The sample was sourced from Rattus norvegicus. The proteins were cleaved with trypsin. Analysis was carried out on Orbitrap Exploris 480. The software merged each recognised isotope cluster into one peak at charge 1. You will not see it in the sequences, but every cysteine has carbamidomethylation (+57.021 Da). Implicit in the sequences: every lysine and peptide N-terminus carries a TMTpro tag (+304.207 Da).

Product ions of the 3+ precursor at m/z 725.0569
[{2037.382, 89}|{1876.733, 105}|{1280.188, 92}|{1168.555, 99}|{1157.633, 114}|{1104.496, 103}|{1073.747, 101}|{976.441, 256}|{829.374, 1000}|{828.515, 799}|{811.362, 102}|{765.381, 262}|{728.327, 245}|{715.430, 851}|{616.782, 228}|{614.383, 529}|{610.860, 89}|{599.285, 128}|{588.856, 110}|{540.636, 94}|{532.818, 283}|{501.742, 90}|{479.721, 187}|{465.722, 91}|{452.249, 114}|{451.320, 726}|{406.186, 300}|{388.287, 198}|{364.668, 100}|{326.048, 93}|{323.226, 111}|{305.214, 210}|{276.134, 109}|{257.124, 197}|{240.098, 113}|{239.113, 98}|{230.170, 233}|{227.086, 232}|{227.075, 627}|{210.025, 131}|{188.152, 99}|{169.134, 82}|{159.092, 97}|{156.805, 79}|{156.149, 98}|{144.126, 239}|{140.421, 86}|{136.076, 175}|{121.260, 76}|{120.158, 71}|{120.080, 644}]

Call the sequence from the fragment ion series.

The 3+ precursor at m/z 725.0569 corresponds to a neutral mass of 2172.149 Da.

Beginning at water plus a proton (19.018), read the y ions from the C-terminus:
y1 451.320: +432.302 = K(+304.21)
y2 614.383: +163.063 = Y
y3 715.430: +101.047 = T
y4 828.515: +113.085 = L/I
What remains between the final y ion and the whole peptide (MH+)? 1344.64 = a gap, not read here

b ladder as read from the N-terminus, with a proton (1.007) as the base:
b1 452.249: +451.242 = M(+15.99) with the terminal +304.21
b2 599.285: +147.036 = M(+15.99)
b3 728.327: +129.042 = E
b4 829.374: +101.047 = T
b5 976.441: +147.067 = F
b6 1104.496: +128.055 = Q

Given the precursor mass, the b ion at 1104.496 and the y ion at 828.515 break bonds that are 241.15 apart: possibly L/I + Q

Together the steps give M(+15.99)M(+15.99)ETFQ<gap 241.15>LTYK, with each open stretch written as its mass. Leu and Ile weigh the same, so both are written L.

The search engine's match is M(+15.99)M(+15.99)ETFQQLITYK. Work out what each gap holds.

241.15 Da is QL, whose residues add up to 241.143.
Peptide mass: 2172.146 Da (calculated).

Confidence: 0.99
Assignments: y1 451.320 | y2 614.383 | y3 715.430 | y4 828.515 | b1 452.249 | b2 599.285 | b3 728.327 | b4 829.374 | b5 976.441 | b6 1104.496 | b4-CH4SO 765.381 | b4-H2O 811.362 | b7-CH4SO 1168.555 | internal QQ 257.124 | internal FQ 276.134 | imm F 120.080 | imm Y 136.076 | intact tag 305.214